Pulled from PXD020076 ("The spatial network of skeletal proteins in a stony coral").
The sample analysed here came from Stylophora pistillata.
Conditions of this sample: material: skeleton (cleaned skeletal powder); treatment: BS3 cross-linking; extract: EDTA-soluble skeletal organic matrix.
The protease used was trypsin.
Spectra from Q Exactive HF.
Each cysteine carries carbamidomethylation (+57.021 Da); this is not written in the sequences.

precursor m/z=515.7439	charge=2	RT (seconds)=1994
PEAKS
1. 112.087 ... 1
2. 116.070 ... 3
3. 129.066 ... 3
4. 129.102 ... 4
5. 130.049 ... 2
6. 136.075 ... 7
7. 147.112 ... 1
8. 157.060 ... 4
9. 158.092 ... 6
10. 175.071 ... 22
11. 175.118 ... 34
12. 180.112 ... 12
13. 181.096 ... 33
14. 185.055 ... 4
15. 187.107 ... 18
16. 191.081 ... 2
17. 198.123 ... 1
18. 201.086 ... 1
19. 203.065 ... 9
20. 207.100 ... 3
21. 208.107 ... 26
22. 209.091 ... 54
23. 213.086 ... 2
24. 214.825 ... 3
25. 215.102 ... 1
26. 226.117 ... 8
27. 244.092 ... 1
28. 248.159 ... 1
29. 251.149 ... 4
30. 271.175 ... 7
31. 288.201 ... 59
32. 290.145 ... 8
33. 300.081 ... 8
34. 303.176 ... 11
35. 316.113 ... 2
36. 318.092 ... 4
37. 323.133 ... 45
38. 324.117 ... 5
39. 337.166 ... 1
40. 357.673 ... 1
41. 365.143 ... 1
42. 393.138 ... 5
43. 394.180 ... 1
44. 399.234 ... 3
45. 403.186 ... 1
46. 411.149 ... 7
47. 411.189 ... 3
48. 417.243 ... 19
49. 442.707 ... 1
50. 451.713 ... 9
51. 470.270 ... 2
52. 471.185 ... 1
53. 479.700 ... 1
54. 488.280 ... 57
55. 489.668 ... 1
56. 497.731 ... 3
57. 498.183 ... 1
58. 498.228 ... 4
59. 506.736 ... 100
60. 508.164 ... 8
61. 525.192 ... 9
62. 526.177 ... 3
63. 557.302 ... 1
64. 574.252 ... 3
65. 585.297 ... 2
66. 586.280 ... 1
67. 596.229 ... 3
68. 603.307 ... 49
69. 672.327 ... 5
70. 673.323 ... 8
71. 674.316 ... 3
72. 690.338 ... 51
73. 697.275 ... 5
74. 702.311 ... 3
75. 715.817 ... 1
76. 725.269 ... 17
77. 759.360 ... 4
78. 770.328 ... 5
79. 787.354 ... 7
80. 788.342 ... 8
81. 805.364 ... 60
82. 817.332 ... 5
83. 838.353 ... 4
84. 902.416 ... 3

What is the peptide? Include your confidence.
QPN[+0.9840]SDAELR [0.99]

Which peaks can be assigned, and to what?
112.087,Imm-R-NH3
158.092,y1-NH3+
175.071,int. N[+0.9840]S-CO
175.118,y1+
185.055,int. N[+0.9840]S-H2O
198.123,a2+
201.086,int. AE
203.065,int. N[+0.9840]S
208.107,b2-H2O+
209.091,b2-NH3+
213.086,int. PN[+0.9840]
226.117,b2+
271.175,y2-NH3+
288.201,y2+
300.081,int. N[+0.9840]SD-H2O
316.113,int. DAE
318.092,int. N[+0.9840]SD
323.133,b3-H2O+
324.117,b3-NH3+
394.180,y7-H2O++
399.234,y3-H2O+
403.186,y7++
411.149,b4-NH3+
417.243,y3+
442.707,y8-H2O++
451.713,y8++
470.270,y4-H2O+
488.280,y4+
506.736,prec-H2O++
525.192,b5-H2O+
526.177,b5-NH3+
585.297,y5-H2O+
586.280,y5-NH3+
596.229,b6-H2O+
603.307,y5+
672.327,y6-H2O+
690.338,y6+
725.269,b7-H2O+
787.354,y7-H2O+
788.342,y7-NH3+
805.364,y7+
838.353,b8-H2O+
902.416,y8+

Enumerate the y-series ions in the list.
y1, y2, y3, y4, y5, y6, y7 and y8.

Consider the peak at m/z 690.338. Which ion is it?
m/z 690.338 corresponds to y6+, i.e. the last 6 residues (SDAELR), charge 1+.